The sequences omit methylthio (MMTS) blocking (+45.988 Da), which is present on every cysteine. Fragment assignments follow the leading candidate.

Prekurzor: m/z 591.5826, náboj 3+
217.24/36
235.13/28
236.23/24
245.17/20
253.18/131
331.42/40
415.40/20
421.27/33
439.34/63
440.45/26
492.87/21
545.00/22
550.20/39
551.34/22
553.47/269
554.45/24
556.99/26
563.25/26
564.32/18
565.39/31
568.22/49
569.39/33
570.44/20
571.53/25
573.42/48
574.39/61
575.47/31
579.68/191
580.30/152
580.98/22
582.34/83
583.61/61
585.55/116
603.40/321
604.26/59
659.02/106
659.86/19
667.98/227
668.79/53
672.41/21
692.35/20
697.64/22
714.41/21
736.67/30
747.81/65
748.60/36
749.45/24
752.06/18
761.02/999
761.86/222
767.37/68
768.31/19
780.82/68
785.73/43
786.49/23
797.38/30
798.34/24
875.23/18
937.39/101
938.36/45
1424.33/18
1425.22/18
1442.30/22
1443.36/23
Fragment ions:
ion	m/z
y2	331.42
y5	672.41
y9^2	603.40
y10^2	667.98
y11^2	761.02
y12^3	553.47
b2	253.18
b3	439.34
b4	568.22
y10-H2O^2	659.02
b2-H2O	235.13
b3-H2O	421.27
parent-H2O^3	585.55
b3 M+1	440.45
Candidates, best first: {"DHWEPWTCPEDRR": "confident"}
Formula: C76H105N23O23S2
Monoisotopic mass: 1771.7195 Da
Matched intensity: 53%
Backbone bonds with an ion: 6 of 12
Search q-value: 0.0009
Protein: NADH dehydrogenase [ubiquinone] 1 beta subcomplex subunit 8, mitochondrial (BEMITA_LOCUS602, A0A9P0EVJ9)
Location: 80-92
Neutral mass: 1771.726 Da
Stretches of unproven order: P5-C8, P9-D11

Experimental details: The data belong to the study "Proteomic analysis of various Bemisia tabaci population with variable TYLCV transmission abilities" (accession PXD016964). Sample organism: Bemisia tabaci. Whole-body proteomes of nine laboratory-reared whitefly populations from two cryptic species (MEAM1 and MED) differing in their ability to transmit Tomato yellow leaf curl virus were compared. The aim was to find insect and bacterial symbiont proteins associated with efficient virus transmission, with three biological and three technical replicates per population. Conditions of this sample: material: whole adult insects; medium: cotton seedlings. enzyme=trypsin. Mass spectrometer: LTQ Orbitrap Velos. Fragment m/z values are accurate only to about 0.5.